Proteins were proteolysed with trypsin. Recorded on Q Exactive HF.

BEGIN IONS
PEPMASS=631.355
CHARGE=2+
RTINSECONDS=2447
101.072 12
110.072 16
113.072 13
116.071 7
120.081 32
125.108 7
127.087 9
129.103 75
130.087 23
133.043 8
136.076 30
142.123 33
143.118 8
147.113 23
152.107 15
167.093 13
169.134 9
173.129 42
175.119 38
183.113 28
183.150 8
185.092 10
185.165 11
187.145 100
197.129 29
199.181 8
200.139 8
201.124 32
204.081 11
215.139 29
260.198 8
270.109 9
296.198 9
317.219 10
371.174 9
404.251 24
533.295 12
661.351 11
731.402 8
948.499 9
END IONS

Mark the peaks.
y(1) +K 147.113, y(2) +L 260.198, y(3) +G 317.219, y(4) +S 404.251, y(5) +E 533.295, y(6) +Q 661.351, y(9) +SSL 948.499, b(2) +LT 215.139, y(1)-18 129.103, y(1)-17 130.087, b(2)-18 197.129, b(3)-18 296.198, a(2) 187.145, immonium Q 101.072

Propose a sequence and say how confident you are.
LTVSSLQESGLK
Estimated probability: 99%

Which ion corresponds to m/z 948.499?
You are looking at y(9) at m/z 948.499, which corresponds to the last 9 residues (SSLQESGLK), charge 1+.

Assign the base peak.
m/z 187.145 is due to a(2), that is, the first 2 residues (LT), charge 1+, minus CO.

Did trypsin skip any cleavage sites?
Missed cleavages: none.

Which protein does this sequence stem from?
Filamin-A (FLNA, P21333), residues 2335 to 2346.